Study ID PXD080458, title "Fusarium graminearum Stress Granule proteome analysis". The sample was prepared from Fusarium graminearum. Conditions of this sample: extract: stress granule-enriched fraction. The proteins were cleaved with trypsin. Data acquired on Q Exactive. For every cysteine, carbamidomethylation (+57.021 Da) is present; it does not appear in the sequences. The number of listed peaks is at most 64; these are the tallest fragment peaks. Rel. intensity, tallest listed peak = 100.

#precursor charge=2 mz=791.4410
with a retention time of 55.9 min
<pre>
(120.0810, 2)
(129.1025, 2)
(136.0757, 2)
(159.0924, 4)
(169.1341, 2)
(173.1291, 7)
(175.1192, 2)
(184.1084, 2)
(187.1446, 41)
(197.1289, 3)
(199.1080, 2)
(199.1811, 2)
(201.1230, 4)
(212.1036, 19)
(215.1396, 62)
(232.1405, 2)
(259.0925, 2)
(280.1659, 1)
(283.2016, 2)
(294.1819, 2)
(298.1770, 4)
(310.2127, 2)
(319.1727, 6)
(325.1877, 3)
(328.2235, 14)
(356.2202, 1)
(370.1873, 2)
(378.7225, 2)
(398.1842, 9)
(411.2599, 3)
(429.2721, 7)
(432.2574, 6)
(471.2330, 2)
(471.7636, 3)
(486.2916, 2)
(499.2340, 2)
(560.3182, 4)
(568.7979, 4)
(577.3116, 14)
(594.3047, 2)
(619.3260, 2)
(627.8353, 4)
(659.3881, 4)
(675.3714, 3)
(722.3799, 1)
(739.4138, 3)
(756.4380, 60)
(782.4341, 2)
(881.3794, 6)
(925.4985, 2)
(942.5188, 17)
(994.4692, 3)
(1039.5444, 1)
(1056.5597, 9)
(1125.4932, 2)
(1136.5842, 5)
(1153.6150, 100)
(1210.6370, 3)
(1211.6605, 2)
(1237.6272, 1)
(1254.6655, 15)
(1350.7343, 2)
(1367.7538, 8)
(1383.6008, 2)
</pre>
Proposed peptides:
- TLLTPNWPVQLSGR [99%]
Modified residues: none
Precursor mass error: -0.0 ppm
Peak labels: 175.12 is y1, 232.14 is y2, 319.17 is y3, 432.26 is y4, 560.32 is y5, 659.39 is y6, 756.44 is y7, 378.72 is y7²⁺, 942.52 is y8, 471.76 is y8²⁺, 1056.56 is y9, 1153.62 is y10, 577.31 is y10²⁺, 1254.67 is y11, 627.84 is y11²⁺, 1367.75 is y12, 215.14 is b2, 328.22 is b3, 429.27 is b4, 1350.73 is b12, 739.41 is y7-NH3, 925.50 is y8-NH3, 1039.54 is y9-NH3, 1136.58 is y10-NH3, 568.80 is y10-NH3²⁺, 1237.63 is y11-NH3, 619.33 is y11-NH3²⁺, 675.37 is y12-H2O²⁺, 197.13 is b2-H2O, 310.21 is b3-H2O, 411.26 is b4-H2O, 187.14 is a2, 782.43 is p-H2O²⁺, 173.13 is int(LS-CO), 184.11 is int(PN-CO), 199.11 is int(TP), 201.12 is int(LS), 212.10 is int(PN), 325.19 is int(PVQ), 398.18 is int(PNW), 499.23 is int(TPNW), 594.30 is int(PNWPV), 159.09 is imm W